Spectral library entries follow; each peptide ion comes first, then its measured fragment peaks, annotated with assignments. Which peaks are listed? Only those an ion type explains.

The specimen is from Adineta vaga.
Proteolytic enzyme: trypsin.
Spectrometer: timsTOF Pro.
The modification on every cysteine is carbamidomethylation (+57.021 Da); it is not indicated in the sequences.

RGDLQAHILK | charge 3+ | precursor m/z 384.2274
641.3371 [100] <b6>
329.1573 [78] <b3>
613.3413 [76] <a6>
570.2985 [40] <b5>
442.2450 [27] <b4>
624.3110 [26] <b6-NH3>
414.2454 [26] <a4>
337.1623 [19] <int(QAH)>
322.1873 [17] <int(AHI)>
581.3846 [17] <y5>
761.3702 [16] <b7-NH3>
750.4039 [15] <a7>
312.1295 [14] <b3-NH3>
778.3981 [13] <b7>
510.3434 [13] <y4>
542.3051 [11] <a5>
553.2756 [11] <b5-NH3>
381.1866 [9] <b7-NH3²⁺>
389.6978 [8] <b7²⁺>
437.7319 [6] <b8-NH3²⁺>
Match probability: 0.99

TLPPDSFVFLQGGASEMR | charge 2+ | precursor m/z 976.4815
869.4190 [100] <y16²⁺>
707.3135 [7] <y7>
835.3752 [6] <y8>
643.3071 [5] <int(PPDSFV)>
1095.5278 [5] <y10>
948.4615 [4] <y9>
758.3683 [3] <b7>
860.4130 [2] <y16-H2O²⁺>
306.1582 [2] <y2>
524.2742 [2] <b5>
650.2932 [2] <y6>
593.2698 [1] <y5>
1428.6892 [1] <y13>
397.1710 [1] <int(PPDS)>
546.2559 [1] <int(PDSFV)>
1194.6060 [1] <y11>
Match probability: 0.99